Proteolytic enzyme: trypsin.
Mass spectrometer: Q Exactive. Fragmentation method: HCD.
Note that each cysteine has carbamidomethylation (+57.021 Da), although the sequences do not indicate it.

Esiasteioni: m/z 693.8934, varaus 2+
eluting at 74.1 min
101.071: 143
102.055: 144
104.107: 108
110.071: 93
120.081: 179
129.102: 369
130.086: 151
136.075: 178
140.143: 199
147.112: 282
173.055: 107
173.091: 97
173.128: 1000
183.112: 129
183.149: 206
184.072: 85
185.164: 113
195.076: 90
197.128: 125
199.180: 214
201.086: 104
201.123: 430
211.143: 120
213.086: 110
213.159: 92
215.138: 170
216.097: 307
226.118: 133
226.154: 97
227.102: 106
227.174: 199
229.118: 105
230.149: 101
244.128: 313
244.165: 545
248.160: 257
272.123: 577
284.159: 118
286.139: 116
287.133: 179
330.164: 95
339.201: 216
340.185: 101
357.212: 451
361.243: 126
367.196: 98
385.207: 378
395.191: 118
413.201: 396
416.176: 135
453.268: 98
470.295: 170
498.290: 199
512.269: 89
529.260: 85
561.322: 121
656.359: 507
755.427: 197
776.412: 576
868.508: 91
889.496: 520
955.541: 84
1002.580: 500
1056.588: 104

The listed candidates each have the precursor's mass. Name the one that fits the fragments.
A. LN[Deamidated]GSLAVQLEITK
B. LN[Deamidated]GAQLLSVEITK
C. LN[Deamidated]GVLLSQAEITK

Choice C (LN[Deamidated]GVLLSQAEITK). Totals of matched b and y ions: 6 for A, 5 for B and 11 for C.

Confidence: 99%
Matched peaks: 272.123 (internal N[Deamidated]GV), 776.412 (y7), 889.496 (y8), 1002.580 (y9), 357.212 (a4), 201.123 (a2), 385.207 (b4), 129.102 (y1-H2O), 147.112 (y1), 248.160 (y2), 498.290 (b5), 287.133 (internal SQA), 470.295 (a5), 130.086 (y1-NH3), 102.055 (Imm-E), 101.071 (Imm-Q), 416.176 (internal SQAE), 361.243 (y3), 561.322 (y5), 286.139 (b3), 229.118 (b2), 230.149 (y2-H2O), 367.196 (b4-H2O)